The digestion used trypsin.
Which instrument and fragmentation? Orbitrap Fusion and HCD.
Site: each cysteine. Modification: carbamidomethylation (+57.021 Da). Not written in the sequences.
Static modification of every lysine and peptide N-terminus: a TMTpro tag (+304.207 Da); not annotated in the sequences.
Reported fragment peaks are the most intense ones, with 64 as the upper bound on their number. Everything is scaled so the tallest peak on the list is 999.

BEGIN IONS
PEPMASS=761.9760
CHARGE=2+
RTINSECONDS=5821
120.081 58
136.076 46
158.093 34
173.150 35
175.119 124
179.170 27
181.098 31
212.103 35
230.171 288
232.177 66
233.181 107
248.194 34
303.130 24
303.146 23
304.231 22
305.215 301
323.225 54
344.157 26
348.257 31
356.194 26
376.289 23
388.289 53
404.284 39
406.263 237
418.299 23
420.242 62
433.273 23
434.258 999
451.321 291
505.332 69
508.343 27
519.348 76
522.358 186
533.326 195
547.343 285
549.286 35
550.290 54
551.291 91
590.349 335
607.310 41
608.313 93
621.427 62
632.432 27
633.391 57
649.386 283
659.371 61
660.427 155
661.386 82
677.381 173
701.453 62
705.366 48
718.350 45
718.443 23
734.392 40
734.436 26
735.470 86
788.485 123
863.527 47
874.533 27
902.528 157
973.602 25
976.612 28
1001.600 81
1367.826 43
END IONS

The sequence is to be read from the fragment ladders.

From precursor m/z 761.9760 and charge 2+, the neutral mass comes to 1521.937 Da.

The y ladder begins at 19.018 (water plus a proton) and is read from the C-terminus:
y1 451.321: +432.303 = K(+304.21)
y2 522.358: +71.037 = A
y3 621.427: +99.069 = V
y4 735.470: +114.043 = N
y5 863.527: +128.057 = Q
y6 976.612: +113.085 = L/I
Gap between the last y ion and the whole peptide (MH+): 546.33 = a gap, perhaps E + L/I, after taking off the terminal +304.21

b ions read from the N-terminal end; the starting point is a proton (1.007):
b1 434.258: +433.251 = E with the terminal +304.21
b2 547.343: +113.085 = L/I
b3 660.427: +113.084 = L/I
b4 788.485: +128.058 = Q
b5 902.528: +114.043 = N
b6 1001.600: +99.072 = V
Step from the last b ion to MH+ less water: 503.33 = a gap, perhaps A + K(+304.21)

The match is EILQNVAK (calculated mass 1521.938 Da). Telling L from I takes more than these masses.

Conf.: 0.99
Interpreted peaks: 305.22 (whole tag); 356.19 (int. LQN); 406.26 (a1); 434.26 (b1); 451.32 (y1); 505.33 (y2-NH3); 519.35 (a2); 522.36 (y2); 547.34 (b2); 621.43 (y3); 632.43 (a3); 660.43 (b3); 718.44 (y4-NH3); 735.47 (y4); 788.49 (b4); 863.53 (y5); 874.53 (a5); 902.53 (b5); 973.60 (a6); 976.61 (y6); 1001.60 (b6)